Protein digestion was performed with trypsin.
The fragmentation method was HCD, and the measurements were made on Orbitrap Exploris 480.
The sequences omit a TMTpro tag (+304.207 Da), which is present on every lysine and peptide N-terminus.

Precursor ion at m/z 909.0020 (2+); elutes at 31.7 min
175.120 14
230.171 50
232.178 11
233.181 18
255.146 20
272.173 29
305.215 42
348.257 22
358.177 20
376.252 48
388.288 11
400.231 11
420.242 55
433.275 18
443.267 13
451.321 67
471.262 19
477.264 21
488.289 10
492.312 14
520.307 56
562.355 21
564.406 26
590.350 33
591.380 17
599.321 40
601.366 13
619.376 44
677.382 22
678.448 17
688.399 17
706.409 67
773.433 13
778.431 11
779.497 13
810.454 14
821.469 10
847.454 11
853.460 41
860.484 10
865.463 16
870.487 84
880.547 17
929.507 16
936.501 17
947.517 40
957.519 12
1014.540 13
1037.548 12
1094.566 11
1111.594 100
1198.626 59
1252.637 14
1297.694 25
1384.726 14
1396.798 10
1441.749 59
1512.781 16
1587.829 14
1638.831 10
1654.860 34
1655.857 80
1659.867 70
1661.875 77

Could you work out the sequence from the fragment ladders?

The precursor at m/z 909.0020, charge 2+, has a neutral mass of 1815.989 Da.

The y series is read from the C-terminus and starts from water plus a proton (19.018):
y1 175.120: +156.102 = R
y2 272.173: +97.053 = P
y3 400.231: +128.058 = Q
y(n) 773.433: +373.202 = an unassigned stretch
y(n) 870.487: +97.054 = P
y(n) 957.519: +87.032 = S
y(n) 1014.540: +57.021 = G
y(n) 1111.594: +97.054 = P
y(n) 1198.626: +87.032 = S
y(n) 1297.694: +99.068 = V
y(n) 1384.726: +87.032 = S
y(n) 1441.749: +57.023 = G
Delta mass, final y ion to intact peptide (MH+): 375.25 = A with the terminal +304.21

The b series goes from the N-terminus, and its starting value is a proton (1.007):
b1 376.252: +375.245 = A with the terminal +304.21
b2 433.275: +57.023 = G
b3 520.307: +87.032 = S
b4 619.376: +99.069 = V
b5 706.409: +87.033 = S
b7 860.484: +154.075 = a gap, perhaps G + P
b8 947.517: +87.033 = S

Reading, N- to C-terminus: AGSVSPGSP[373.202]QPR (unresolved stretches are given as masses).

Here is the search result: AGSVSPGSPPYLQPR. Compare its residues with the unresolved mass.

Gap 373.202 -> PYL (373.200)
Whole peptide: calculated 1815.980 Da, measured 1815.989.

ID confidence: 99%
Matched peaks: 175.120 -> y1; 272.173 -> y2; 400.231 -> y3; 773.433 -> y6; 870.487 -> y7; 957.519 -> y8; 1014.540 -> y9; 1111.594 -> y10; 1198.626 -> y11; 1297.694 -> y12; 1384.726 -> y13; 1441.749 -> y14; 376.252 -> b1; 433.275 -> b2; 520.307 -> b3; 619.376 -> b4; 706.409 -> b5; 860.484 -> b7; 947.517 -> b8; 255.146 -> y2-NH3; 853.460 -> y7-NH3; 1094.566 -> y10-NH3; 601.366 -> b4-H2O; 688.399 -> b5-H2O; 929.507 -> b8-H2O; 348.257 -> a1; 492.312 -> a3; 591.380 -> a4; 358.177 -> PPY internal; 471.262 -> PPYL internal; 599.321 -> PPYLQ internal; 305.215 -> whole tag
Probably mixed in: DGLSTSATTNLK/2 at m/z 908.52, with 451.321 -> y1; 477.264 -> b2; 564.406 -> y2; 590.350 -> b3; 677.382 -> b4; 678.448 -> y3; 778.431 -> b5; 779.497 -> y4; 865.463 -> b6; 880.547 -> y5; 936.501 -> b7; 1037.548 -> b8; 1252.637 -> b10; 1396.798 -> y11